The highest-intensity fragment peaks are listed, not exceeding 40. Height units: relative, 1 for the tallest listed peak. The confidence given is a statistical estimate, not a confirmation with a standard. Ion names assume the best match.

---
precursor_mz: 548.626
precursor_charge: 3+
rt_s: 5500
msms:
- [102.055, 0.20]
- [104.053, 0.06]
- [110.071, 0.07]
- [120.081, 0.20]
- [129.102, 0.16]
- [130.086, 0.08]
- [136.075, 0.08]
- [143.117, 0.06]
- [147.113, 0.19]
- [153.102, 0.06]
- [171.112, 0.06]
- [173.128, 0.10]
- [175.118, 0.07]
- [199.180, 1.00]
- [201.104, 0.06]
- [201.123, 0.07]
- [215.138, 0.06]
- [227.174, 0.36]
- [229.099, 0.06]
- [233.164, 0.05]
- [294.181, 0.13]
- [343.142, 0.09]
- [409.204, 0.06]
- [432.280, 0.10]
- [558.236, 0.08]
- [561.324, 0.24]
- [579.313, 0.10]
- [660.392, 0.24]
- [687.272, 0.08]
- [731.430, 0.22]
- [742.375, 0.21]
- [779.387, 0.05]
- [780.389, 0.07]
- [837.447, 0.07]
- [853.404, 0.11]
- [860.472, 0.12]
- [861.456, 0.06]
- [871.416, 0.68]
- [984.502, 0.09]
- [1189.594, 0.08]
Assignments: y1 +K at 147.11, y4 +TAI at 432.28, y5 +E at 561.32, y6 +V at 660.39, y7 +A at 731.43, y8 +E at 860.47, y12 at 1189.59, b2 +IL at 227.17, y1-H2O at 129.10, y1-NH3 at 130.09, a2 at 199.18, int AV-CO at 143.12, int AV at 171.11, int PM-CO at 201.10, int PM at 229.10, int PMN at 343.14, int PMNSGA at 558.24, Imm-E at 102.06, Imm-M at 104.05
Interpretation: ILPMNSGAEAVETAIK (prob. 0.99)
Explained intensity: 59%
Backbone bonds with an ion: 8 of 15
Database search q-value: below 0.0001
Likely interfering peptide: LIEYGIDFK (2+, m/z 549.30): y2 at 294.18, y5 at 579.31, y6 at 742.38, y7 at 871.42, y8 at 984.50

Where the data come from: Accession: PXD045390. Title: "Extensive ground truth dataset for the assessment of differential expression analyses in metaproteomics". Protein cleavage by trypsin. Fragmentation was carried out by HCD, with Orbitrap Exploris 480 as the instrument.